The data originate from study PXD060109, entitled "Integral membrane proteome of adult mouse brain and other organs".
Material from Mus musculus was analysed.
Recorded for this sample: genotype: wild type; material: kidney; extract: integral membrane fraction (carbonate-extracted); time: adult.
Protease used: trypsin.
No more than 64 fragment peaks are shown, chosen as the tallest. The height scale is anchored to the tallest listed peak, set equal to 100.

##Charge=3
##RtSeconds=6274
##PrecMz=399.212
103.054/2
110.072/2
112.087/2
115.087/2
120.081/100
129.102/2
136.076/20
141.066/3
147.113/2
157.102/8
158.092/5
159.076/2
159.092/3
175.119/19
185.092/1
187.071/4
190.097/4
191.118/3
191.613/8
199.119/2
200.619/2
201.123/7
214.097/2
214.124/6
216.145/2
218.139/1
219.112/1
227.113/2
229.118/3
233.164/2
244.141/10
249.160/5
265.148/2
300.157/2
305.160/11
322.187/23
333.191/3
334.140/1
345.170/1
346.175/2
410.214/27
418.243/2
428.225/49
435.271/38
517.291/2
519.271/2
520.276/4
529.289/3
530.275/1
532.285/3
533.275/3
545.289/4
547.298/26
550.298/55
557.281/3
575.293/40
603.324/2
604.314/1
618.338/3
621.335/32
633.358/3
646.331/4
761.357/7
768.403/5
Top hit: RSPSFADLFR (prob. 99%)
Modifications: none
Monoisotopic mass: 1194.6146 Da
Matched intensity: 84%
Cleavages seen: 7 of 9
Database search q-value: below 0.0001
Species: Mus musculus
Precursor neutral mass: 1194.614 Da
Fragment matches: y1 = 175.119, y2 = 322.187, y3 = 435.271, y3²⁺ = 218.139, y4 = 550.298, y5 = 621.335, y6 = 768.403, b2 = 244.141, b4 = 428.225, b5 = 575.293, b6 = 646.331, b7 = 761.357, y1-NH3 = 158.092, y2-NH3 = 305.160, y3-NH3 = 418.243, y4-H2O = 532.285, y4-NH3 = 533.275, y5-H2O = 603.324, y5-NH3 = 604.314, b2-NH3 = 227.113, b4-H2O = 410.214, b5-H2O = 557.281, a2 = 216.145, a5 = 547.298, a6 = 618.338, int. AD-CO = 159.076, int. SP = 185.092, int. AD = 187.071, int. FA-CO = 191.118, int. DL-CO = 201.123, int. FA = 219.112, int. DL = 229.118, int. ADL = 300.157, int. FAD = 334.140, Imm-R-NH3 = 112.087, Imm-F = 120.081